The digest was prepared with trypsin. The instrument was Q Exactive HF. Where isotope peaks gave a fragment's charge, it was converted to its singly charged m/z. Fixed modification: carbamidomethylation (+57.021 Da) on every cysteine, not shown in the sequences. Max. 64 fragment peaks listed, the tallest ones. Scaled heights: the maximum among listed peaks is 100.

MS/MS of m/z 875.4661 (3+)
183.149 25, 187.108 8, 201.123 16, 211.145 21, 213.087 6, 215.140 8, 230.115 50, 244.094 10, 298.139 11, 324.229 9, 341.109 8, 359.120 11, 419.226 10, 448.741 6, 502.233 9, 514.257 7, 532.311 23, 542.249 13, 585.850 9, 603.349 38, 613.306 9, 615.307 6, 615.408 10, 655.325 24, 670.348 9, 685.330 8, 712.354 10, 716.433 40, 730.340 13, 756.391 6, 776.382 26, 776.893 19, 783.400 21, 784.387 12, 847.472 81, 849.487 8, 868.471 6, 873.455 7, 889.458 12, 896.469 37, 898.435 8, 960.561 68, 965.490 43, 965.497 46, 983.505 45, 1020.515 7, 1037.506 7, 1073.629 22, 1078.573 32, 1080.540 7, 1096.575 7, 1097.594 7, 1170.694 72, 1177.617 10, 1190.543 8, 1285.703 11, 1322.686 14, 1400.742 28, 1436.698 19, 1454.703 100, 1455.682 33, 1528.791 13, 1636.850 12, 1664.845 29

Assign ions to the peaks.
419.23 y4 | 532.31 y5 +L | 603.35 y6 +A | 716.43 y7 +L | 847.47 y8 +M | 960.56 y9 +L | 1073.63 y10 +L | 1170.69 y11 +P | 585.85 y11++ | 1285.70 y12 +D | 1400.74 y13 +D | 1528.79 y14 +Q | 542.25 b5 | 655.33 b6 +I | 712.35 b7 +G | 783.40 b8 +A | 896.47 b9 +L | 448.74 b9++ | 983.51 b10 +S | 1096.58 b11 +I | 670.35 b13++ +QD | 1454.70 b14 +D | 776.38 b15++ +P | 1664.85 b16 +L | 889.46 b17++ +L | 201.12 y2-NH3 | 756.39 y14-NH3++ | 965.50 b10-H2O | 1078.57 b11-H2O | 1436.70 b14-H2O | 1636.85 a16 | 183.15 int(PL-CO) | 211.15 int(PL) | 213.09 int(DP) | 244.09 int(QD) | 324.23 int(PLL) | 359.12 int(QDD)

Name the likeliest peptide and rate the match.
[Gln->pyro-Glu]-QVGHHIGALSIQDDPLLMLALNSAK, probability 99%

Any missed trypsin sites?
Zero.